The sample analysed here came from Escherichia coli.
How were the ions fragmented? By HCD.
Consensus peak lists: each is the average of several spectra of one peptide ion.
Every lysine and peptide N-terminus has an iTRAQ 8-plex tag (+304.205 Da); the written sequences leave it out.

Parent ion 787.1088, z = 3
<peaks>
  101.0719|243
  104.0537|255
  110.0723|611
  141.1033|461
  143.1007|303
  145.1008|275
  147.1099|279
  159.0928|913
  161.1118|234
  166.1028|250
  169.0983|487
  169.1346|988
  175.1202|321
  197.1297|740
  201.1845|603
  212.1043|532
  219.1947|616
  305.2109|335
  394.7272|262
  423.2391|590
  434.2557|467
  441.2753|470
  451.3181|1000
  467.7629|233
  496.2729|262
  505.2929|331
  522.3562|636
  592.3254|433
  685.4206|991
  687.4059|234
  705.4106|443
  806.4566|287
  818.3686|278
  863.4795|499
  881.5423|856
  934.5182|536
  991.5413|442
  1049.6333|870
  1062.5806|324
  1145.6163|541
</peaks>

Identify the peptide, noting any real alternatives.
EASLTGAGATFPAPVYAK (prob. 0.99)

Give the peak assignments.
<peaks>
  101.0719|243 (unassigned)
  104.0537|255 (unassigned)
  110.0723|611 (unassigned)
  141.1033|461 (PA-CO internal)
  143.1007|303 (unassigned)
  145.1008|275 (unassigned)
  147.1099|279 (unassigned)
  159.0928|913 (unassigned)
  161.1118|234 (unassigned)
  166.1028|250 (unassigned)
  169.0983|487 (PA internal)
  169.1346|988 (PV-CO internal)
  175.1202|321 (unassigned)
  197.1297|740 (PV internal)
  201.1845|603 (unassigned)
  212.1043|532 (unassigned)
  219.1947|616 (unassigned)
  305.2109|335 (tag ion)
  394.7272|262 (unassigned)
  423.2391|590 (unassigned)
  434.2557|467 (b1)
  441.2753|470 (y5++)
  451.3181|1000 (y1)
  467.7629|233 (unassigned)
  496.2729|262 (unassigned)
  505.2929|331 (b2)
  522.3562|636 (y2)
  592.3254|433 (b3)
  685.4206|991 (y3)
  687.4059|234 (b4-H2O)
  705.4106|443 (b4)
  806.4566|287 (b5)
  818.3686|278 (unassigned)
  863.4795|499 (b6)
  881.5423|856 (y5)
  934.5182|536 (b7)
  991.5413|442 (b8)
  1049.6333|870 (y7)
  1062.5806|324 (b9)
  1145.6163|541 (b10-H2O)
</peaks>

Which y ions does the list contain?
y1, y2, y3, y5 and y7.

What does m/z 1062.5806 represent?
m/z 1062.5806, ion b9, the first 9 residues (EASLTGAGA), charge 1+.